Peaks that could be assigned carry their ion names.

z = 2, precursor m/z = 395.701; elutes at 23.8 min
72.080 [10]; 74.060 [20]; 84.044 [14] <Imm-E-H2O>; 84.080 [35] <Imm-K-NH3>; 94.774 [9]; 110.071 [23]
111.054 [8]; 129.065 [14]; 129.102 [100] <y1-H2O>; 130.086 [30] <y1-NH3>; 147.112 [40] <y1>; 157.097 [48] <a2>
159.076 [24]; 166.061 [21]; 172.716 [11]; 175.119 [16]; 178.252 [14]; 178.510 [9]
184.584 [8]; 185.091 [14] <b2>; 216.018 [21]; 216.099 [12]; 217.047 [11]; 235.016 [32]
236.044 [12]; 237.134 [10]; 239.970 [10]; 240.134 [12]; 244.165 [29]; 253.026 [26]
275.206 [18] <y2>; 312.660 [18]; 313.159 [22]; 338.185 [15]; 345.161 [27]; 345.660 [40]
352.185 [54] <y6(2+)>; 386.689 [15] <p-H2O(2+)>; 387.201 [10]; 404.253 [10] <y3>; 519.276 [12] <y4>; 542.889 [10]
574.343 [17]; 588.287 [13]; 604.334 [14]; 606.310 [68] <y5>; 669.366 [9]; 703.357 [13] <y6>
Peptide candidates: {"SPSDEKK": "very high"}
Mods: none
Chemical formula: C32H55N9O14
Calculated monoisotopic mass: 789.3868 Da
Explained intensity: 46%
Cleavages seen: 6 of 6
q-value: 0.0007
Observed mass: 789.387 Da
Residues whose order the peaks leave open: none

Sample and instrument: Sample conditions: organism: Saccharomyces cerevisiae. For digestion, trypsin was used. Fragmentation method: HCD.